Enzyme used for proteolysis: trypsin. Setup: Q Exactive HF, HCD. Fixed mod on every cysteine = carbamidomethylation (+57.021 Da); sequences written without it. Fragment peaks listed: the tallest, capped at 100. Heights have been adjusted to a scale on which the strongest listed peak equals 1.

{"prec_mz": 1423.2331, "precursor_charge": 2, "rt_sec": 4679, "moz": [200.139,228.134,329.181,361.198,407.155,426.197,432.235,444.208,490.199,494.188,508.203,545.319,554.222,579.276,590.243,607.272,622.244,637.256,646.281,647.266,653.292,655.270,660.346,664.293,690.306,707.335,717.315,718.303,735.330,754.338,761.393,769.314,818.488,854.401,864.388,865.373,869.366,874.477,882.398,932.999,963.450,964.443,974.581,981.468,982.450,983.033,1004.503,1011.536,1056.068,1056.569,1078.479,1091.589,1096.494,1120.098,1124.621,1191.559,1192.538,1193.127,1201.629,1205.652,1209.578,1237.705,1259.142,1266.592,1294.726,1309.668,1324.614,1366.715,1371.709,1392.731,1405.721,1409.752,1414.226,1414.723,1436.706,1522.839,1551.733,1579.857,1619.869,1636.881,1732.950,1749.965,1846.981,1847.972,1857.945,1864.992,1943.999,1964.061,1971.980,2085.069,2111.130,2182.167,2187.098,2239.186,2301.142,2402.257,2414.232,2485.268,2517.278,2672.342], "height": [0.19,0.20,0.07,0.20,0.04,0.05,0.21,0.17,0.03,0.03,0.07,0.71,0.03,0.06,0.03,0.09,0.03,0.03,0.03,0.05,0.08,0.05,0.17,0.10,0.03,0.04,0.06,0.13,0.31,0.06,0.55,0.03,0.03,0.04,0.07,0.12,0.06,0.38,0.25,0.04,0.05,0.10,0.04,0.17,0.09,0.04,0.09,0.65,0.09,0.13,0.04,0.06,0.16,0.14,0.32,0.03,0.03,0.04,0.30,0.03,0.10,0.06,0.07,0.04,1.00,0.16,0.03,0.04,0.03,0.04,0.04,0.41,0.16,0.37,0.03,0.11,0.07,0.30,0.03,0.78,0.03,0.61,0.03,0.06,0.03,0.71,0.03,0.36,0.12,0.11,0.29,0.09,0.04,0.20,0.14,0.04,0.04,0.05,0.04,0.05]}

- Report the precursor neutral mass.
  It is 2844.452 Da, since (m/z − 1.00728) × 2 gives that value.

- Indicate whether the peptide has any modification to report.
  No, there is none to report.

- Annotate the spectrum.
  y(2) +WR at 361.198; y(3) +A at 432.235; y(4) +L at 545.319; y(5) +D at 660.346; y(6) +T at 761.393; y(7) +I at 874.477; y(8) +H at 1011.536; y(9) +L at 1124.621; y(10) +L at 1237.705; y(11) +G at 1294.726; y(12) +D at 1409.752; y(13) +I at 1522.839; y(14) +G at 1579.857; y(15) +G at 1636.881; y(16) +L at 1749.965; y(17) +D at 1864.992; y(17)++ at 932.999; y(18) +V at 1964.061; y(19) +F at 2111.130; y(19)++ at 1056.068; y(20) +A at 2182.167; y(20)++ at 1091.589; y(21) +G at 2239.186; y(21)++ at 1120.098; y(22) +Y at 2402.257; y(22)++ at 1201.629; y(23) +D at 2517.278; y(23)++ at 1259.142; y(24)++ +T at 1309.668; b(2) +NI at 228.134; b(3) +T at 329.181; b(4) +D at 444.208; b(5) +Y at 607.272; b(6) +G at 664.293; b(7) +A at 735.330; b(8) +F at 882.398; b(9) +V at 981.468; b(10) +D at 1096.494; b(11) +L at 1209.578; b(12) +G at 1266.592; b(14) +GI at 1436.706; b(15) +D at 1551.733; b(19) at 1971.980; b(20) +I at 2085.069; b(22) +TD at 2301.142; b(23) +L at 2414.232; b(24) +A at 2485.268; y(12)-NH3 at 1392.731; y(16)-NH3 at 1732.950; y(17)-H2O at 1846.981; y(17)-NH3 at 1847.972; b(4)-H2O at 426.197; b(5)-NH3 at 590.243; b(6)-H2O at 646.281; b(6)-NH3 at 647.266; b(7)-H2O at 717.315; b(7)-NH3 at 718.303; b(8)-H2O at 864.388; b(8)-NH3 at 865.373; b(9)-H2O at 963.450; b(9)-NH3 at 964.443; b(10)-H2O at 1078.479; b(11)-H2O at 1191.559; a(2) at 200.139; a(5) at 579.276; a(7) at 707.335; a(8) at 854.401; prec-H2O++ at 1414.226; prec-NH3++ at 1414.723; int(DYGA) at 407.155; y(19)++ iso1 at 1056.569

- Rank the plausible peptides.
  NITDYGAFVDLGGIDGLLHITDLAWR (confident)